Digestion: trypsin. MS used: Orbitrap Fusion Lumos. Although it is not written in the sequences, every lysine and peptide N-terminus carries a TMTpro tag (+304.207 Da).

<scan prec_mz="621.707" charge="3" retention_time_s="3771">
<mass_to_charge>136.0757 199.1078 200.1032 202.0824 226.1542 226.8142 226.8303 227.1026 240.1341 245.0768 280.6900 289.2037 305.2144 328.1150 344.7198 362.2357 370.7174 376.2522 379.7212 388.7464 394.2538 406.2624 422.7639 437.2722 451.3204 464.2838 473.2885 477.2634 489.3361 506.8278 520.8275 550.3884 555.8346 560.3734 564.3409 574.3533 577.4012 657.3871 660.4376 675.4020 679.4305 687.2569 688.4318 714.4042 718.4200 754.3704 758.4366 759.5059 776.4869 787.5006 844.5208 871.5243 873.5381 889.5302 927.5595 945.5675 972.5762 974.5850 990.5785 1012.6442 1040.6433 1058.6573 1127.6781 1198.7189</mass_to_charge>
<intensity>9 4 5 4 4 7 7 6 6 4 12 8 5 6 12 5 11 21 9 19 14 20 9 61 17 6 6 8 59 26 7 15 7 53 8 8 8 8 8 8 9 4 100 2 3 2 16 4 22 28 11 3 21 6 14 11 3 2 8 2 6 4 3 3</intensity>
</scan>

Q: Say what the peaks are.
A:
| m/z | ion |
|---|---|
| 437.2722 | y5^2+ |
| 776.4869 | y4 |
| 873.5381 | y5 |
| 406.2624 | b1 |
| 388.7464 | y4^2+ |
| 451.3204 | y1 |
| 758.4366 | b5-H2O |
| 550.3884 | y2 |
| 679.4305 | y3 |
| 675.4020 | b4 |
| 990.5785 | b7 |
| 574.3533 | b3 |
| 657.3871 | b4-H2O |
| 889.5302 | b6 |
| 305.2144 | cleaved tag |
| 972.5762 | b7-H2O |
| 871.5243 | b6-H2O |
| 974.5850 | y6 |

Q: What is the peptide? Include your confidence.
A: TPATTLTPPEVK
Confidence in the match: confident, 99%